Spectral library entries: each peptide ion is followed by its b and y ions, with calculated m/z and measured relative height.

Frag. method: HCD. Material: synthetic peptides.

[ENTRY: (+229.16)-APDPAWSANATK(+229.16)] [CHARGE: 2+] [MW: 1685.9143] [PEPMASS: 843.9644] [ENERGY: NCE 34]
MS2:
m/z=1386.7214, I=14 = y11; m/z=1174.6418, I=45 = y9
m/z=1006.5519, I=10 = y7; m/z=867.4562, I=2 = b6
m/z=820.4726, I=17 = y6; m/z=733.4406, I=10 = y5
m/z=693.8644, I=7 = y11(2+); m/z=681.3769, I=7 = b5
m/z=662.4034, I=12 = y4; m/z=587.8245, I=5 = y9(2+)
m/z=548.3605, I=10 = y3; m/z=513.2870, I=100 = b3
m/z=477.3234, I=12 = y2; m/z=376.2757, I=17 = y1
m/z=301.2073, I=45 = b1

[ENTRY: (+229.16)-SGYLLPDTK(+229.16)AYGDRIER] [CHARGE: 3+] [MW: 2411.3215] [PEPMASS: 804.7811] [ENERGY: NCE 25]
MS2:
m/z=1119.6122, I=31 = b16(2+); m/z=1048.5706, I=4 = y16(2+)
m/z=975.5349, I=31 = b7; m/z=938.5281, I=4 = y14(2+)
m/z=920.4983, I=38 = b13(2+); m/z=881.9861, I=4 = y13(2+)
m/z=825.4441, I=8 = y12(2+); m/z=763.4551, I=15 = b5
m/z=719.4042, I=100 = y10(2+); m/z=650.3711, I=8 = b4
m/z=573.3467, I=31 = y4; m/z=537.2870, I=4 = b3
m/z=417.2456, I=4 = y3; m/z=317.2022, I=8 = b1
m/z=287.1770, I=4 = y4(2+); m/z=175.1190, I=38 = y1

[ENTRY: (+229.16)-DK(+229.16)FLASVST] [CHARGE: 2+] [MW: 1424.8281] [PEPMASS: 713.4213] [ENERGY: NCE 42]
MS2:
m/z=1120.6766, I=10 = b6; m/z=1081.6455, I=3 = y8
m/z=1033.6447, I=14 = b5; m/z=962.6075, I=19 = b4
m/z=849.5234, I=22 = b3; m/z=724.3876, I=9 = y7
m/z=702.4550, I=21 = b2; m/z=653.8922, I=4 = b8(2+)
m/z=610.3762, I=8 = b7(2+); m/z=560.8420, I=85 = b6(2+)
m/z=517.3259, I=100 = b5(2+); m/z=481.8074, I=89 = b4(2+)
m/z=345.1971, I=24 = b1; m/z=207.0975, I=12 = y2
m/z=120.0655, I=9 = y1

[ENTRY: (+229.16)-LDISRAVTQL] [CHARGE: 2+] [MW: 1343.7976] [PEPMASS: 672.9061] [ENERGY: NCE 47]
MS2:
m/z=1002.5579, I=8 = y9; m/z=887.5309, I=20 = y8
m/z=885.5355, I=2 = b6; m/z=814.4984, I=1 = b5
m/z=774.4468, I=21 = y7; m/z=687.4148, I=4 = y6
m/z=658.3973, I=18 = b4; m/z=607.3588, I=2 = b9(2+)
m/z=571.3653, I=38 = b3; m/z=492.8056, I=3 = b7(2+)
m/z=458.2812, I=100 = b2; m/z=443.2714, I=5 = b6(2+)
m/z=407.7528, I=25 = b5(2+); m/z=361.2082, I=3 = y3
m/z=343.2543, I=23 = b1; m/z=260.1605, I=5 = y2
m/z=132.1019, I=7 = y1

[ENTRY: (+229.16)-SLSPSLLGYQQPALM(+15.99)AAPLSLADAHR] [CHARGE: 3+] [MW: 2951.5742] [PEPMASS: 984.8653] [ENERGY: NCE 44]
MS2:
m/z=1318.6969, I=5 = y25(2+); m/z=1275.7146, I=7 = b10
m/z=1147.6560, I=15 = b9; m/z=1121.6062, I=15 = y11
m/z=1050.5691, I=12 = y10; m/z=984.5927, I=72 = b8
m/z=979.5320, I=50 = y9; m/z=927.5712, I=36 = b7
m/z=882.4792, I=6 = y8; m/z=814.4872, I=93 = b6
m/z=769.3951, I=13 = y7; m/z=701.4031, I=98 = b5
m/z=682.3631, I=11 = y6; m/z=569.2791, I=8 = y5
m/z=517.3184, I=100 = b3; m/z=498.2419, I=7 = y4
m/z=430.2863, I=57 = b2; m/z=383.2150, I=89 = y3
m/z=317.2022, I=48 = b1; m/z=312.1779, I=9 = y2
m/z=175.1190, I=62 = y1

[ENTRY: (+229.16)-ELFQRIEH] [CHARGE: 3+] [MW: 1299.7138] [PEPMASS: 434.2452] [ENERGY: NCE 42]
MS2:
m/z=942.5156, I=3 = y7; m/z=829.4315, I=6 = y6
m/z=747.4238, I=12 = b4; m/z=682.3631, I=6 = y5
m/z=619.3653, I=22 = b3; m/z=573.3295, I=3 = b7(2+)
m/z=554.3045, I=3 = y4; m/z=508.8082, I=4 = b6(2+)
m/z=472.2969, I=58 = b2; m/z=452.2661, I=30 = b5(2+)
m/z=415.2194, I=4 = y6(2+); m/z=398.2034, I=4 = y3
m/z=359.2128, I=100 = b1; m/z=285.1194, I=6 = y2
m/z=156.0768, I=77 = y1

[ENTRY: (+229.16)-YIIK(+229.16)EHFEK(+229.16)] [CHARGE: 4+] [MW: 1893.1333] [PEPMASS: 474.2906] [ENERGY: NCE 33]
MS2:
m/z=789.4457, I=2 = y4; m/z=695.4184, I=1 = b7(2+)
m/z=652.3867, I=33 = y3; m/z=638.3767, I=2 = y6(2+)
m/z=621.8842, I=38 = b6(2+); m/z=619.4017, I=2 = b3
m/z=553.3547, I=100 = b5(2+); m/z=506.9622, I=8 = b8(3+)
m/z=506.3176, I=20 = b2; m/z=505.3183, I=51 = y2
m/z=501.3096, I=2 = y8(3+); m/z=488.8334, I=26 = b4(2+)
m/z=463.9480, I=5 = b7(3+); m/z=463.6149, I=2 = y7(3+)
m/z=414.9252, I=22 = b6(3+); m/z=395.2265, I=8 = y4(2+)
m/z=393.2336, I=4 = b1; m/z=376.2757, I=31 = y1
m/z=326.6970, I=6 = y3(2+)

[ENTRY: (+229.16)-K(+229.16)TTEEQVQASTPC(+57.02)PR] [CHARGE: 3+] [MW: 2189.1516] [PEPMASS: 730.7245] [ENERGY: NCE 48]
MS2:
m/z=1175.6672, I=8 = b6; m/z=1143.5575, I=2 = y10
m/z=1047.6086, I=18 = b5; m/z=1015.4990, I=8 = y9
m/z=918.5660, I=18 = b4; m/z=916.4305, I=18 = y8
m/z=789.5234, I=5 = b3; m/z=788.3719, I=27 = y7
m/z=717.3348, I=25 = y6; m/z=701.9008, I=8 = b8(2+)
m/z=688.4758, I=8 = b2; m/z=637.8715, I=15 = b7(2+)
m/z=630.3028, I=10 = y5; m/z=588.3373, I=92 = b6(2+)
m/z=587.4281, I=27 = b1; m/z=529.2551, I=73 = y4
m/z=524.3080, I=100 = b5(2+); m/z=459.7867, I=98 = b4(2+)
m/z=432.2024, I=12 = y3; m/z=395.2654, I=38 = b3(2+)
m/z=344.7415, I=22 = b2(2+); m/z=294.2177, I=20 = b1(2+)
m/z=272.1717, I=83 = y2; m/z=265.1312, I=5 = y4(2+)
m/z=175.1190, I=48 = y1

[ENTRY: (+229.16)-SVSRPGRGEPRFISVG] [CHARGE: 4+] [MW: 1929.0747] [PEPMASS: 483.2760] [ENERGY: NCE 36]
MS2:
m/z=775.4461, I=50 = y7; m/z=636.3464, I=75 = y12(2+)
m/z=585.9987, I=33 = b14(3+); m/z=578.3253, I=17 = b9(2+)
m/z=556.9880, I=25 = b13(3+); m/z=519.2933, I=17 = b12(3+)
m/z=503.3027, I=17 = b3; m/z=470.2705, I=17 = b11(3+)
m/z=418.2368, I=17 = b10(3+); m/z=416.2707, I=25 = b2
m/z=385.8859, I=100 = b9(3+); m/z=330.2055, I=58 = b4(2+)
m/z=323.8646, I=8 = b7(3+); m/z=317.2022, I=8 = b1
m/z=175.1077, I=25 = y2

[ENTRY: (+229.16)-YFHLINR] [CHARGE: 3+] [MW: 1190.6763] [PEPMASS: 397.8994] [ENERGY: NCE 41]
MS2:
m/z=677.3608, I=4 = b3; m/z=652.3889, I=4 = y5
m/z=540.3019, I=50 = b2; m/z=515.3300, I=27 = y4
m/z=402.2459, I=33 = y3; m/z=393.2336, I=100 = b1
m/z=339.1841, I=1 = b3(2+); m/z=326.6981, I=2 = y5(2+)
m/z=289.1619, I=14 = y2; m/z=175.1190, I=35 = y1

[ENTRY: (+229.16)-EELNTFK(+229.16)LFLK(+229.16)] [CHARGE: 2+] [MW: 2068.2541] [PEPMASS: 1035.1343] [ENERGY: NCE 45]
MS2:
m/z=1433.8405, I=4 = b8; m/z=1320.7563, I=13 = b7
m/z=1253.8386, I=2 = y6; m/z=1106.7701, I=4 = y5
m/z=963.4985, I=22 = b6; m/z=816.4301, I=33 = b5
m/z=749.5123, I=13 = y4; m/z=717.4238, I=2 = b8(2+)
m/z=715.3824, I=55 = b4; m/z=660.8818, I=10 = b7(2+)
m/z=636.4282, I=22 = y3; m/z=601.3395, I=32 = b3
m/z=489.3598, I=22 = y2; m/z=488.2554, I=100 = b2
m/z=376.2757, I=45 = y1; m/z=359.2128, I=68 = b1

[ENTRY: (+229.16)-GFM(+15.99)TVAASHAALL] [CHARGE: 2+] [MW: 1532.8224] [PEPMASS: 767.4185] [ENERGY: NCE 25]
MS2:
m/z=1147.5768, I=1 = b9; m/z=1010.5178, I=7 = b8
m/z=923.4858, I=4 = b7; m/z=852.4487, I=2 = b6
m/z=781.4116, I=2 = b5; m/z=701.8712, I=57 = b12(2+)
m/z=645.3291, I=100 = b11(2+); m/z=611.3511, I=3 = y6
m/z=609.8105, I=50 = b10(2+); m/z=574.2920, I=20 = b9(2+)
m/z=524.3191, I=4 = y5; m/z=245.1860, I=1 = y2

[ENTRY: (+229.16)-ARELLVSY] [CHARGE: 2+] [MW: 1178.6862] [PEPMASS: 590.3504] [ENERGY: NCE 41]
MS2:
m/z=911.5876, I=15 = b6; m/z=812.5192, I=100 = b5
m/z=699.4351, I=69 = b4; m/z=586.3510, I=29 = b3
m/z=499.8134, I=19 = b7(2+); m/z=457.3084, I=15 = b2
m/z=456.2974, I=37 = b6(2+); m/z=406.7632, I=94 = b5(2+)
m/z=350.2212, I=90 = b4(2+); m/z=301.2073, I=12 = b1
m/z=269.1132, I=62 = y2; m/z=182.0812, I=98 = y1